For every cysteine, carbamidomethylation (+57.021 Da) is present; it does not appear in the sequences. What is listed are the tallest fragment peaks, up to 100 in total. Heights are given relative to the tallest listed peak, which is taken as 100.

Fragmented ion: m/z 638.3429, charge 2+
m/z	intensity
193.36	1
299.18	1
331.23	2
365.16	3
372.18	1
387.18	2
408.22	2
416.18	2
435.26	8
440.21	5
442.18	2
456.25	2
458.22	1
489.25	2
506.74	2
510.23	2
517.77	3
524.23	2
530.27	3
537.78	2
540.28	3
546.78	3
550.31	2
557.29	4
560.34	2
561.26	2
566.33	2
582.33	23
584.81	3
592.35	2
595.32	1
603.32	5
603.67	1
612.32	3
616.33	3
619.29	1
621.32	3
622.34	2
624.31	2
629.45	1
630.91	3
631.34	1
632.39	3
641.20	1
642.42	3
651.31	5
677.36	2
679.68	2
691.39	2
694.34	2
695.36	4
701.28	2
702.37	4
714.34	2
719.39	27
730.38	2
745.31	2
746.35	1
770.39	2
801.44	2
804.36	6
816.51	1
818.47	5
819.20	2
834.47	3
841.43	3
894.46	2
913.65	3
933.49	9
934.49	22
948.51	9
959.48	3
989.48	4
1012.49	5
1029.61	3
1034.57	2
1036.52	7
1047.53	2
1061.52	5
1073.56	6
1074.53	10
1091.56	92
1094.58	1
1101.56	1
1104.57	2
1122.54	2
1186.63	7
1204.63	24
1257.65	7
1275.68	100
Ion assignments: 435.26 (y3 +FIR), 582.33 (y4 +F), 719.39 (y5 +H), 818.47 (y6 +V), 933.49 (y7 +D), 517.77 (y8++ +T), 1091.56 (y9 +G), 1204.63 (y10 +L), 458.22 (b5), 557.29 (b6 +V), 694.34 (b7 +H), 841.43 (b8 +F), 1101.56 (b10 +FI), 702.37 (y5-NH3), 801.44 (y6-NH3), 1073.56 (y9-H2O), 1074.53 (y9-NH3), 1186.63 (y10-H2O), 440.21 (b5-H2O), 1275.68 (prec)
Interpretation: ALGTDVHFFIR
Confidence: high
Modified residues: none; Formula: C60H90N16O15; Monoisotopic mass: 1274.6772 Da; Taxon: Periconia digitata; Observed mass: 1274.671 Da; Residues whose order the peaks leave open: F9-I10

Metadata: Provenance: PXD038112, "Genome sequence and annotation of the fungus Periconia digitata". In terms of species, the sample is from Periconia digitata. Conditions of this sample: strain: Y3 (CNCM I-4278); material: mycelium. Enzymatic digestion was performed using trypsin. The instrument was timsTOF Pro.